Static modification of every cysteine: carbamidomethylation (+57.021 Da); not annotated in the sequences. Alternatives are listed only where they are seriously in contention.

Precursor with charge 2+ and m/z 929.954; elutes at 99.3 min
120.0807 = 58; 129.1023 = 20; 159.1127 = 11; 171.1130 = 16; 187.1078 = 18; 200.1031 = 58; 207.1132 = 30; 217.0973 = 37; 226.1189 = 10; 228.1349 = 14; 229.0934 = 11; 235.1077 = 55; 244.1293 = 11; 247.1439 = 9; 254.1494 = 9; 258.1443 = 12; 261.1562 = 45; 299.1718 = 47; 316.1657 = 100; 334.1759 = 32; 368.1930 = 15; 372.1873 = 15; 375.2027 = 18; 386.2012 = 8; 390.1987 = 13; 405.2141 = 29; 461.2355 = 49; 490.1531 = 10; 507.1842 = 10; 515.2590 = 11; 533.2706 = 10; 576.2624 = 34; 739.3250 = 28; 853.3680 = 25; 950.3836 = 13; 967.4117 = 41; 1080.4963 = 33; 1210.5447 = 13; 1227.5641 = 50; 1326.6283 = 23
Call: FSVAQVFLNNYDAENK [99%]
Chemical formula: C84H123N21O27
Explained intensity: 96%
Species: Homo sapiens
Observed mass: 1857.893 Da
Peak labels:
120.0807 = 58 Imm-F; 129.1023 = 20 y1-18; 159.1127 = 11 int SV-28; 171.1130 = 16 int VA; 187.1078 = 18 int SV; 200.1031 = 58 int AQ; 207.1132 = 30 a2; 217.0973 = 37 b2-18; 226.1189 = 10 ?; 228.1349 = 14 int QV; 229.0934 = 11 int NN; 235.1077 = 55 b2; 244.1293 = 11 y2-17; 247.1439 = 9 int VF; 254.1494 = 9 ?; 258.1443 = 12 int SVA; 261.1562 = 45 y2; 299.1718 = 47 int VAQ; 316.1657 = 100 b3-18; 334.1759 = 32 b3; 368.1930 = 15 ?; 372.1873 = 15 y3-18; 375.2027 = 18 int QVF; 386.2012 = 8 int SVAQ; 390.1987 = 13 y3; 405.2141 = 29 b4; 461.2355 = 49 y4; 490.1531 = 10 ?; 507.1842 = 10 int NNYD; 515.2590 = 11 b5-18; 533.2706 = 10 b5; 576.2624 = 34 y5; 739.3250 = 28 y6; 853.3680 = 25 y7; 950.3836 = 13 y8-17; 967.4117 = 41 y8; 1080.4963 = 33 y9; 1210.5447 = 13 y10-17; 1227.5641 = 50 y10; 1326.6283 = 23 y11

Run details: The sample was obtained from Homo sapiens. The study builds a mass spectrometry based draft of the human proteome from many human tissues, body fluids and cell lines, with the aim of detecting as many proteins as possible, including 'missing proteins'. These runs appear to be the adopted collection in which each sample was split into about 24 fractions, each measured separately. MS/MS fragmentation: HCD.